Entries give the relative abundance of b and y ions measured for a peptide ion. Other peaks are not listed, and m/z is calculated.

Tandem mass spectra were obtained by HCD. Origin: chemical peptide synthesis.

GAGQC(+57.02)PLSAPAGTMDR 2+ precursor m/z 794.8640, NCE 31
<peaks>
129.066   6 <b2>
175.119   12 <y1>
186.087   18 <b3>
314.146   12 <b4>
421.186   2 <y3>
474.177   14 <b5>
558.279   5 <y11²⁺>
579.255   5 <y5>
638.295   8 <y12²⁺>
650.293   1 <y6>
747.345   62 <y7>
818.383   23 <y8>
842.383   2 <b9>
905.415   32 <y9>
1018.499   10 <y10>
1115.551   100 <y11>
1275.582   15 <y12>
</peaks>

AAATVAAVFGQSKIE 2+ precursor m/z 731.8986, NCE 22
<peaks>
143.081   9 <b2>
148.060   23 <y1>
214.119   14 <b3>
261.145   100 <y2>
315.166   28 <b4>
389.239   22 <y3>
414.235   53 <b5>
476.271   26 <y4>
485.272   33 <b6>
556.309   41 <b7>
574.819   2 <y11²⁺>
601.830   62 <b13²⁺>
604.330   12 <y5>
625.343   3 <y12²⁺>
655.377   59 <b8>
658.372   30 <b14²⁺>
660.862   2 <y13²⁺>
661.352   72 <y6>
802.446   24 <b9>
808.420   76 <y7>
859.467   8 <b10>
907.488   39 <y8>
978.525   49 <y9>
987.526   15 <b11>
1049.563   81 <y10>
1074.558   21 <b12>
1148.631   16 <y11>
1202.653   57 <b13>
1249.679   7 <y12>
1315.737   10 <b14>
1320.716   3 <y13>
</peaks>

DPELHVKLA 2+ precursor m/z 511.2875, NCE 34
<peaks>
203.139   52 <y2>
213.087   35 <b2>
284.184   6 <y5²⁺>
331.234   45 <y3>
340.726   7 <y6²⁺>
342.130   67 <b3>
405.248   7 <y7²⁺>
410.222   20 <b7²⁺>
430.302   18 <y4>
453.774   100 <y8²⁺>
455.214   13 <b4>
466.764   23 <b8²⁺>
567.361   37 <y5>
592.273   33 <b5>
680.445   25 <y6>
691.341   31 <b6>
809.488   20 <y7>
819.436   12 <b7>
906.541   3 <y8>
</peaks>